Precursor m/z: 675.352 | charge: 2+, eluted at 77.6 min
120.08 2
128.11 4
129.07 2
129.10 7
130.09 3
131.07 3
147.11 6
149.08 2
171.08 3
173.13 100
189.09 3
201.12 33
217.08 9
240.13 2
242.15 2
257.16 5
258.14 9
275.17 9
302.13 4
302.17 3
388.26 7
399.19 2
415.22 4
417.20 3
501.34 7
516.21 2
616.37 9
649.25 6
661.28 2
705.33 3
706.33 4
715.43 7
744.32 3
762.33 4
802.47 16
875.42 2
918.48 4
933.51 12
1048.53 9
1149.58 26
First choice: TVTDMSVDLIQK
Certainty: confident
Modified residues: none
Matched intensity: 86%
Protein: Uncharacterized protein (MARPO_0112s0050, A0A2R6WC40)
Position in protein: 1060-1071
Order taken from the database: T1-V2
Explained peaks:
120.08 2 ?
128.11 4 ?
129.07 2 ?
129.10 7 y1-H2O
130.09 3 y1-NH3
131.07 3 ?
147.11 6 y1
149.08 2 ?
171.08 3 ?
173.13 100 a2
189.09 3 int(TD-CO)
201.12 33 b2
217.08 9 int(TD)
240.13 2 ?
242.15 2 int(IQ)
257.16 5 y2-H2O
258.14 9 y2-NH3
275.17 9 y2
302.13 4 int(SVD)
302.17 3 b3
388.26 7 y3
399.19 2 b4-H2O
415.22 4 int(SVDL)
417.20 3 b4
501.34 7 y4
516.21 2 ?
616.37 9 y5
649.25 6 ?
661.28 2 ?
705.33 3 ?
706.33 4 ?
715.43 7 y6
744.32 3 ?
762.33 4 ?
802.47 16 y7
875.42 2 ?
918.48 4 ?
933.51 12 y8
1048.53 9 y9
1149.58 26 y10

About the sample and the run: The sample is from Marchantia polymorpha. The peptides result from digestion with trypsin. The fragmentation method was HCD, and the measurements were made on Orbitrap Exploris 480.